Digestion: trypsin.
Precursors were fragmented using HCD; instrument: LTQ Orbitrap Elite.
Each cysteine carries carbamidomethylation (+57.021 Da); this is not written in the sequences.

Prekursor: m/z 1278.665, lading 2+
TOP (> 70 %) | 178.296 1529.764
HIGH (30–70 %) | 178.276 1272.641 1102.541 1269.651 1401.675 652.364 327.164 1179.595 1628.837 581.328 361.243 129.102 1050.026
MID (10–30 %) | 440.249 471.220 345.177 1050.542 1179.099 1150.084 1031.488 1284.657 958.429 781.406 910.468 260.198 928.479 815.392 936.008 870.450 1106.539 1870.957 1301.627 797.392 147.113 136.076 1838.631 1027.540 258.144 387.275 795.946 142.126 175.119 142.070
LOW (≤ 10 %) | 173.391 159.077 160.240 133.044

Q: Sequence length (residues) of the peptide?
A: The peptide is 24 residues long.

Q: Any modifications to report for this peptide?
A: No, none to report.

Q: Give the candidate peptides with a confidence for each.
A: SAVSINDQLVKEGLASYEAGYTLK
Confidence: secure

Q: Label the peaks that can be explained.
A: y1 +K (147.11); y2 +L (260.20); y3 +T (361.24); y5 +GY (581.33); y6 +A (652.36); y7 +E (781.41); y9 +SY (1031.49); y10 +A (1102.54); y12 +GL (1272.64); y13 +E (1401.68); y14 +K (1529.76); y15 +V (1628.84); y19(2+) (1050.03); y21(2+) +SI (1150.08); b2 +SA (159.08); b3 +V (258.14); b4 +S (345.18); b8 (815.39); b9 +L (928.48); b10 +V (1027.54); b12 +KE (1284.66); y1-H2O (129.10); b4-H2O (327.16); b5-H2O (440.25); b8-H2O (797.39); b9-H2O (910.47); parent-H2O(2+) (1269.65); INDQ internal (471.22); imm. Y (136.08)

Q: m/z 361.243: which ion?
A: The ion y3 gives the peak at m/z 361.243; it corresponds to the last 3 residues (TLK), charge 1+.